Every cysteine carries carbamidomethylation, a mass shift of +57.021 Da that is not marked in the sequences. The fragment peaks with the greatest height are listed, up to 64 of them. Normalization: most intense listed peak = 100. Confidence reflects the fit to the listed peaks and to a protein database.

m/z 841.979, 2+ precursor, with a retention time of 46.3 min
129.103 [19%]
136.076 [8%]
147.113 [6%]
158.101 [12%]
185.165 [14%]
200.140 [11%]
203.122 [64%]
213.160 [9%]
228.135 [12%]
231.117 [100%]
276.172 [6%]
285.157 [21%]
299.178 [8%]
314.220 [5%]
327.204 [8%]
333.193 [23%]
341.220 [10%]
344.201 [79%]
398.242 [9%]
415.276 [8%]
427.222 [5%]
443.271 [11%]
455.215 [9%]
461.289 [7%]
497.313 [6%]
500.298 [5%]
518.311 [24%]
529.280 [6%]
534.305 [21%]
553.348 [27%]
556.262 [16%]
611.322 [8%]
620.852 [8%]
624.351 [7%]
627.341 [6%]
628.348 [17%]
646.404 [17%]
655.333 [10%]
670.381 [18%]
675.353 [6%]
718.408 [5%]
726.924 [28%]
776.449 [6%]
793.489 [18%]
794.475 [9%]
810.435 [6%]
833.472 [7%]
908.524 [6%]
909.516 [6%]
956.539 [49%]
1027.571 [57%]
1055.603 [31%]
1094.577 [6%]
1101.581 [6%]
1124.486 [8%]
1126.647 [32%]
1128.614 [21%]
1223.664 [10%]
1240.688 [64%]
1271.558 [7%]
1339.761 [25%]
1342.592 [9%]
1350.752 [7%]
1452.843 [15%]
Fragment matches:
y1 147.113
y2 333.193
y3 461.289
y4 518.311
y5 646.404
y7 956.539
y8 1055.603
y9 1126.647
y10 1240.688
y10^2+ 620.852
y11 1339.761
y11^2+ 670.381
y12 1452.843
y12^2+ 726.924
b2 231.117
b3 344.201
b4 443.271
b6 628.348
y1-H2O 129.103
y4-H2O 500.298
y10-NH3 1223.664
y12-NH3^2+ 718.408
b6-NH3 611.322
a2 203.122
a4 415.276
parent-NH3^2+ 833.472
int(VL-CO) 185.165
int(VL) 213.160
int(FK) 276.172
int(VNA) 285.157
int(KGK) 314.220
int(LVN) 327.204
int(LVNA) 398.242
immonium Y 136.076
Call: MVLVNAVYFKGKWK (confident, 99%)
Formula: C82H127N19O17S
Calculated monoisotopic mass: 1681.9378 Da
Explained intensity: 69%
From protein: Plasminogen activator inhibitor 2 (SERPINB2, P05120)
Protein positions: 196-209
Observed mass: 1681.943 Da
Order taken from the database: M1-V2, Y8-F9

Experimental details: The biological source of the sample is Homo sapiens. Digestion protease: trypsin. The technique used to fragment the peptides was HCD.